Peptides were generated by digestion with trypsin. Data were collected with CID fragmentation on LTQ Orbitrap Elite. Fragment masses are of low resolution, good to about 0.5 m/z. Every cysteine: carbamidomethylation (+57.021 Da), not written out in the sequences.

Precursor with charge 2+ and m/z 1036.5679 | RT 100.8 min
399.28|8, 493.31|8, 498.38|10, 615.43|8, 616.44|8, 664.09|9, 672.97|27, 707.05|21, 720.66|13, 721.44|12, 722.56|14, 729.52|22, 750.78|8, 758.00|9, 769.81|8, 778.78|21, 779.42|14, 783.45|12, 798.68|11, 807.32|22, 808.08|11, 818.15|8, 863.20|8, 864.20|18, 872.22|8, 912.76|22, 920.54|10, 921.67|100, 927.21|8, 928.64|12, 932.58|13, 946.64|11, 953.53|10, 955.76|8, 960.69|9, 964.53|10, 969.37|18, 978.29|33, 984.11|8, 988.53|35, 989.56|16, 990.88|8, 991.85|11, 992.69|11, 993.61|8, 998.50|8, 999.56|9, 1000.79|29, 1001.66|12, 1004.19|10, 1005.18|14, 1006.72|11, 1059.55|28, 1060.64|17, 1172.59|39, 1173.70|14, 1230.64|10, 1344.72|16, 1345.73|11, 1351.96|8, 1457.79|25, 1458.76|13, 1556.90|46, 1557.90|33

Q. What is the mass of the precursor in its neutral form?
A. Applying (m/z − 1.00728) × 2 yields 2071.121 Da.

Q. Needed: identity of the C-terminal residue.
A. Valine (V)

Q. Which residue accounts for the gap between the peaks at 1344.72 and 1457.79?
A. The peaks are 113.07 apart, matching leucine or isoleucine (L/I) with residue mass 113.08.

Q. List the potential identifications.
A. LGANHPMGPLALGDLVGLDIV (0.99)

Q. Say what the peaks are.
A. {"b5": 493.31, "y6": 615.43, "b14^2+": 672.97, "b15^2+": 729.52, "b18^2+": 864.20, "b19^2+": 921.67, "b20^2+": 978.29, "b10": 988.53, "b10 M+1": 989.56, "b11": 1059.55, "b11 M+1": 1060.64, "b12": 1172.59, "b12 M+1": 1173.70, "b14": 1344.72, "b14 M+1": 1345.73, "y14": 1351.96, "b15": 1457.79, "b15 M+1": 1458.76, "b16": 1556.90, "b16 M+1": 1557.90}

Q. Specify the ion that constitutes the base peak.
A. That peak, m/z 921.67, is b19^2+: the first 19 residues (LGANHPMGPLALGDLVGLD), charge 2+.

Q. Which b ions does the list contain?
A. b5, b10, b11, b12, b14, b15, b16, b18, b19 and b20.

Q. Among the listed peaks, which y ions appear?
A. y6 and y14.

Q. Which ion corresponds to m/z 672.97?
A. m/z 672.97 is due to b14^2+, that is, the first 14 residues (LGANHPMGPLALGD), charge 2+.